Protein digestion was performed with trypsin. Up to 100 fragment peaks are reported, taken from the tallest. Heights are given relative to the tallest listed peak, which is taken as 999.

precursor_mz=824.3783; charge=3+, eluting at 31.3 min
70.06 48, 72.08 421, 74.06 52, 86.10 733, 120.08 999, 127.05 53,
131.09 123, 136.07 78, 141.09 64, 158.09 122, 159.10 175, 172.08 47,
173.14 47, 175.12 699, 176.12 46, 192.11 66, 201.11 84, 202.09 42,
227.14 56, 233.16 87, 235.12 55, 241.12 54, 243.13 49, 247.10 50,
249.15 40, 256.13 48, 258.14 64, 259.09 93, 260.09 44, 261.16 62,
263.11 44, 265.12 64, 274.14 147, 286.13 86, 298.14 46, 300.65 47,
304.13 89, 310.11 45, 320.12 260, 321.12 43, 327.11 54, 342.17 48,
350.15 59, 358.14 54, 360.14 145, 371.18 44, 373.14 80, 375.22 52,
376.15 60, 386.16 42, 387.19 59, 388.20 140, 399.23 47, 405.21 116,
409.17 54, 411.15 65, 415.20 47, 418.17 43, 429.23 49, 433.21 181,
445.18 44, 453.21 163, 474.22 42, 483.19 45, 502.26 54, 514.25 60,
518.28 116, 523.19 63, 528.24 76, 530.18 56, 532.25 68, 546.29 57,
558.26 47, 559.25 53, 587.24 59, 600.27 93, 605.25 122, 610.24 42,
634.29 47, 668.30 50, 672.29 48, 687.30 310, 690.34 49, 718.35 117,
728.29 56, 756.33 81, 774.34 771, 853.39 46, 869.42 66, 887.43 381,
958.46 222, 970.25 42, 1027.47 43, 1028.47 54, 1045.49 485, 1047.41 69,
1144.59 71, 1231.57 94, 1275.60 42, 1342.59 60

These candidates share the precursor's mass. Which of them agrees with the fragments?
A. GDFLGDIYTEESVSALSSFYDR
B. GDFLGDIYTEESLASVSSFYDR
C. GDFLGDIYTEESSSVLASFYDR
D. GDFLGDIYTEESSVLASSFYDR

The answer is A. The b and y ions that match come to 15 for A, 12 for B, 11 for C and 13 for D.

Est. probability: 0.99
Ions assigned:
72.08 imm. V
74.06 imm. T
86.10 imm. L/I
120.08 imm. F
136.07 imm. Y
158.09 y1-NH3+
175.12 y1+
176.12 y1+ isotope
233.16 int. FL-CO
247.10 int. YT-H2O
256.13 int. SVS-H2O
258.14 int. VSA
259.09 int. EE
261.16 int. FL
265.12 int. YT
274.14 int. SVS
300.65 y4++
320.12 b3+
321.12 b3+ isotope
360.14 int. TEE
399.23 int. LGDI
405.21 a4+
415.20 b4-H2O+
433.21 b4+
453.21 y3+
514.25 y9-H2O++
523.19 int. YTEE
587.24 b6-H2O+
600.27 y4+
605.25 b6+
672.29 y12-NH3++
687.30 y5+
690.34 a7+
718.35 b7+
756.33 y6-H2O+
774.34 y6+
869.42 y7-H2O+
887.43 y7+
958.46 y8+
1027.47 y9-H2O+
1028.47 y9-NH3+
1045.49 y9+
1144.59 y10+
1231.57 y11+
1342.59 y12-H2O+